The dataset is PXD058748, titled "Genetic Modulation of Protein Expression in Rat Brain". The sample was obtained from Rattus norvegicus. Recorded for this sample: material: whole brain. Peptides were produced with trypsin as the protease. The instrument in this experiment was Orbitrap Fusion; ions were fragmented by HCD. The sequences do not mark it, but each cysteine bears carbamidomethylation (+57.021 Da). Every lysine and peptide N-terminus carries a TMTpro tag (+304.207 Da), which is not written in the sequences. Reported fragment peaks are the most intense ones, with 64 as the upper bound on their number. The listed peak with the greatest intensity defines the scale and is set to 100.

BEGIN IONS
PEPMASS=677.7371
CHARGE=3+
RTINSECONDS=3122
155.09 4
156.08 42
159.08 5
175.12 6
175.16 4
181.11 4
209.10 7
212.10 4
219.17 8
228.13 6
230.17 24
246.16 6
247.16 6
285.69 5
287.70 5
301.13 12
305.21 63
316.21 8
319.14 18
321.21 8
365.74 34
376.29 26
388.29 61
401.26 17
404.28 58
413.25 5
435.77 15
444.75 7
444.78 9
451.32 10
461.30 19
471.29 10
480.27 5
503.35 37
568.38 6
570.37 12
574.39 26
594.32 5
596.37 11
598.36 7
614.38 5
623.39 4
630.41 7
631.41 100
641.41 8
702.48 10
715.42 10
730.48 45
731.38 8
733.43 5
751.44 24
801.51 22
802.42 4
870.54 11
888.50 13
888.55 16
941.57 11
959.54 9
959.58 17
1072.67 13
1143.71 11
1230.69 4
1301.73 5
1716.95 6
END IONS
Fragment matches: 156.08 y1 +H; 319.14 y2 +Y; 751.44 y3 +K; 888.50 y4 +H; 444.75 y4(2+); 959.54 y5 +A; 480.27 y5(2+); 1230.69 y8 +SAL; 1301.73 y9 +A; 404.28 b1 +V; 503.35 b2 +V; 574.39 b3 +A; 631.41 b4 +G; 730.48 b5 +V; 801.51 b6 +A; 888.55 b7 +S; 959.58 b8 +A; 1072.67 b9 +L; 1143.71 b10 +A; 301.13 y2-H2O; 733.43 y3-H2O; 870.54 b7-H2O; 941.57 b8-H2O; 376.29 a1; 702.48 a5; 159.08 internal-AS; 181.11 internal-AH-CO; 209.10 internal-AH; 228.13 internal-VAG; 568.38 internal-KY-CO; 570.37 internal-HK; 596.37 internal-KY; 641.41 internal-AHK; 305.21 tag ion
Top candidate: VVAGVASALAHKYH
Reliability: confident
Formula: C81[13C]14H153N21[15N]4O23
Calculated monoisotopic mass: 2030.1922 Da
Precursor mass error: -1.4 ppm
Cleavages seen: 13 of 13
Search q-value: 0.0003
Precursor neutral mass: 2030.189 Da